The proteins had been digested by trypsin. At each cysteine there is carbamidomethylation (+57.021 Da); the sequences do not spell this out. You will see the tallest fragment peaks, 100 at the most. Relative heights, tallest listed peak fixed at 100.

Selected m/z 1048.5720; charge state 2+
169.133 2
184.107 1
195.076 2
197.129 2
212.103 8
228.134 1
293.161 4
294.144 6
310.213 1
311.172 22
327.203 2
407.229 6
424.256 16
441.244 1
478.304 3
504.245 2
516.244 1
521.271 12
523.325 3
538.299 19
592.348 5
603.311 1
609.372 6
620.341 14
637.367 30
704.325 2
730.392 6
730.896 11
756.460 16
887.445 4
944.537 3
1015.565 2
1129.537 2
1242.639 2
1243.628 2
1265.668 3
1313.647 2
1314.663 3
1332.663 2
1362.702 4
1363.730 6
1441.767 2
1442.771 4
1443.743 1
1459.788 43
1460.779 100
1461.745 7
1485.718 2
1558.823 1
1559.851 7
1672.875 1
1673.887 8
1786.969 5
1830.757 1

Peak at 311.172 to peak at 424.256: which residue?
The match is leucine or isoleucine (L/I): gap 113.084, residue mass 113.084.

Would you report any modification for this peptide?
No reportable modification.

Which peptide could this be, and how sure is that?
NPVLNVPPSYASTPSQLLAK
Confidence in the match: very strong, 99%

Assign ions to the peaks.
* 756.460 = y7
* 944.537 = y9
* 1015.565 = y10
* 1265.668 = y12
* 1362.702 = y13
* 1459.788 = y14
* 730.392 = y14++
* 1558.823 = y15
* 1672.875 = y16
* 212.103 = b2
* 311.172 = b3
* 424.256 = b4
* 538.299 = b5
* 637.367 = b6
* 1441.767 = y14-H2O
* 1442.771 = y14-NH3
* 195.076 = b2-NH3
* 293.161 = b3-H2O
* 294.144 = b3-NH3
* 407.229 = b4-NH3
* 521.271 = b5-NH3
* 620.341 = b6-NH3
* 184.107 = a2
* 609.372 = a6
* 169.133 = PV-CO internal
* 197.129 = PV internal
* 228.134 = LN internal
* 310.213 = PVL internal
* 327.203 = VLN internal
* 516.244 = PPSYA internal
* 523.325 = PVLNV internal

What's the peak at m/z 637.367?
That's b6 at m/z 637.367, in other words the first 6 residues (NPVLNV), charge 1+.

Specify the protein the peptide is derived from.
Amine oxidase (SMACR_00731, A0A8S9A3S4), residues 635 to 654.

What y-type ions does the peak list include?
y7, y9, y10, y12, y13, y14, y15 and y16.